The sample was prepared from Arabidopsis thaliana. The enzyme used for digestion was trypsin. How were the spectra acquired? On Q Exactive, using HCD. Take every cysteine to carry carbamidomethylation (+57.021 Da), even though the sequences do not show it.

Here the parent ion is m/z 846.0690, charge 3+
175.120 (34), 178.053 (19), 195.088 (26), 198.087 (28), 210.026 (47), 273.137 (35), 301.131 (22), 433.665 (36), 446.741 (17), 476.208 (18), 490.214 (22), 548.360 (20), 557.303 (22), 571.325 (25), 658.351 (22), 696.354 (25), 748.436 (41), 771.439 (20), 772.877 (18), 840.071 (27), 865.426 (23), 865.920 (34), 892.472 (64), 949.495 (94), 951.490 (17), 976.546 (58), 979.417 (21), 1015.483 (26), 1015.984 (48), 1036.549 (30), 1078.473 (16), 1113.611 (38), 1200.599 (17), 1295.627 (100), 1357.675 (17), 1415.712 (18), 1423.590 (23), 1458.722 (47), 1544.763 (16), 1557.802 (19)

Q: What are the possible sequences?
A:
#1 HGSAHTDCIVTEDHEVAELFLR [99%]

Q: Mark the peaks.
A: 175.120 -> y1 | 548.360 -> y4 | 748.436 -> y6 | 976.546 -> y8 | 1113.611 -> y9 | 557.303 -> y9^2+ | 1357.675 -> y11 | 1458.722 -> y12 | 1557.802 -> y13 | 195.088 -> b2 | 490.214 -> b5 | 433.665 -> b8^2+ | 979.417 -> b9 | 1078.473 -> b10 | 1423.590 -> b13 | 1015.483 -> y17-NH3^2+ | 840.071 -> precursor-H2O^3+ | 1015.984 -> y17-NH3^2+ iso1

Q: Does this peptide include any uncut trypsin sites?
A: None were missed.

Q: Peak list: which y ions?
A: y1, y4, y6, y8, y9, y11, y12 and y13.